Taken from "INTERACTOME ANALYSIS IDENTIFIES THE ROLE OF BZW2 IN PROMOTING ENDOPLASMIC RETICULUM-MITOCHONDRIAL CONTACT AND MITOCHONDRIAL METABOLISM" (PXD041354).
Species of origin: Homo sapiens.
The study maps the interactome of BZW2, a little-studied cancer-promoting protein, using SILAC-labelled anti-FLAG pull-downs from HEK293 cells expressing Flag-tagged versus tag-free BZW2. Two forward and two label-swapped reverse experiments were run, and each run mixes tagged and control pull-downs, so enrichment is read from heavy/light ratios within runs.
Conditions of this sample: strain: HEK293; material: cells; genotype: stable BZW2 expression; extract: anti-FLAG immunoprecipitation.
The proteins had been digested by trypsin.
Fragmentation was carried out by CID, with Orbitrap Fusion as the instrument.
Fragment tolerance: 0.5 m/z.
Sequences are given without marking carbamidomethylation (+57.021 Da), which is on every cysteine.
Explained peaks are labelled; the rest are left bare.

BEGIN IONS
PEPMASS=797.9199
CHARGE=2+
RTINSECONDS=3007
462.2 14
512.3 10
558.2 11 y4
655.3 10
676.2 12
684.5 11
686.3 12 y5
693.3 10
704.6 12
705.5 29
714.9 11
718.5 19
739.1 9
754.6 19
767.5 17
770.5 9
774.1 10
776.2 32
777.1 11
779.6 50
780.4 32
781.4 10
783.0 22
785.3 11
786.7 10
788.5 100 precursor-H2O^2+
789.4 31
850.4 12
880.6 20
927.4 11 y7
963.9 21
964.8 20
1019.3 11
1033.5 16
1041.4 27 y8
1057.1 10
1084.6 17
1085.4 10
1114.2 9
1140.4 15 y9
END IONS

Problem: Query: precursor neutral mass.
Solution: 1593.825 Da, found by subtracting 1.00728 from the m/z and multiplying the difference by 2.

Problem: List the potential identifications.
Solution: ILEVVNQIQDEER(+10) 0.99

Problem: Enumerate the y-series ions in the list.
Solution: y4, y5, y7, y8 and y9.

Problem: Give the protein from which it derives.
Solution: Endonuclease domain-containing 1 protein (ENDOD1, O94919), residues 282 to 294.

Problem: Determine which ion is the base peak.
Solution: The peak at m/z 788.5 is the ion precursor-H2O^2+, which here means the whole peptide after loss of water.